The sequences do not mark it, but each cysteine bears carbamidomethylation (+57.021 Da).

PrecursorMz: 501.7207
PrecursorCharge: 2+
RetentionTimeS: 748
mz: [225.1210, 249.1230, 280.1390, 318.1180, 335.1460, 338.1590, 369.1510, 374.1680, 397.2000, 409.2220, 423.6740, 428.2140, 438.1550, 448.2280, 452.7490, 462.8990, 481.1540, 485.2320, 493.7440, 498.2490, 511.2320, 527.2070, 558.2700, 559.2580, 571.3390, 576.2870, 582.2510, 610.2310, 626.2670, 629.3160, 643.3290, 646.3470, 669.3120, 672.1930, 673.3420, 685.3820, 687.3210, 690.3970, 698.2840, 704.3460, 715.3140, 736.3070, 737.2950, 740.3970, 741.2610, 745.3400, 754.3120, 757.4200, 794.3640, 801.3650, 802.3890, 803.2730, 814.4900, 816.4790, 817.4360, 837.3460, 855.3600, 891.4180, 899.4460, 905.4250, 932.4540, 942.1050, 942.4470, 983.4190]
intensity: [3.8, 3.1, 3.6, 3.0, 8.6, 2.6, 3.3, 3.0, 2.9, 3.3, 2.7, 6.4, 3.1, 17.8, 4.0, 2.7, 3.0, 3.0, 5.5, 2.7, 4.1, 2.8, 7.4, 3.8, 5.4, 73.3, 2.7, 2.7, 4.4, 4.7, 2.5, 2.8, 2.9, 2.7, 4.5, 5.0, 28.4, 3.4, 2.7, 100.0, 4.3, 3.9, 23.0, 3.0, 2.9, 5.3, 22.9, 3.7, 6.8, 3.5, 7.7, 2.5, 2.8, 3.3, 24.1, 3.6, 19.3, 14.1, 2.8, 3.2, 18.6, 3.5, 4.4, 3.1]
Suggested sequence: FTQCFGDK [90%]
Monoisotopic mass: 1001.4277 Da | Mass error: -0.8 ppm | Bond coverage: 3 of 7 | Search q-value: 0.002 | Precursor neutral mass: 1001.427 Da | Order taken from the database: C4-K8
Labelled peaks: [(249.1230, "b2"), (369.1510, "y6-NH3(2+)"), (448.2280, "y4-H2O"), (626.2670, "y5"), (736.3070, "y6-H2O"), (737.2950, "y6-NH3"), (754.3120, "y6"), (837.3460, "y7-H2O"), (855.3600, "y7")]

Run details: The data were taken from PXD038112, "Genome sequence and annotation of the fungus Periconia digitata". The analysed material came from Periconia digitata. Recorded for this sample: strain: Y3 (CNCM I-4278); material: mycelium. The digest was prepared with trypsin. What were the spectra measured on? timsTOF Pro.